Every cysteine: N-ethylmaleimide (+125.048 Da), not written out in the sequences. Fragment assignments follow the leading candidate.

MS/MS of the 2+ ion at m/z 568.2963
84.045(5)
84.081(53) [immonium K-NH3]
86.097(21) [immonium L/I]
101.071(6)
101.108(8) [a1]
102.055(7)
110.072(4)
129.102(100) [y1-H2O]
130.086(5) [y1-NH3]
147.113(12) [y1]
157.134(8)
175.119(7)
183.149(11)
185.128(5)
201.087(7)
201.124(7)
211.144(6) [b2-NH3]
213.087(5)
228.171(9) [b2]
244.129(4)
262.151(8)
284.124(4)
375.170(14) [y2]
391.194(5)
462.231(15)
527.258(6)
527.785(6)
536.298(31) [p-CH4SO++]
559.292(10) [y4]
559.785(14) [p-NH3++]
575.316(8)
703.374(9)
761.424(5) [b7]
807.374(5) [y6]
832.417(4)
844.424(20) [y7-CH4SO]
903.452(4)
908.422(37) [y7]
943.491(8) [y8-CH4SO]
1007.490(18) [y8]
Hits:
1) KVTTM[Oxidation]ALCK, 99%
Mods: oxidation on M5 | Formula: C48H86N12O15S2 | Precursor error: +0.3 ppm | Intensity explained: 73% | Bond coverage: 6 of 8 | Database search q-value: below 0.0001

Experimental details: Organism of origin: Drosophila melanogaster. Proteins were digested with trypsin. Note that the data were acquired on Q Exactive Plus with HCD fragmentation.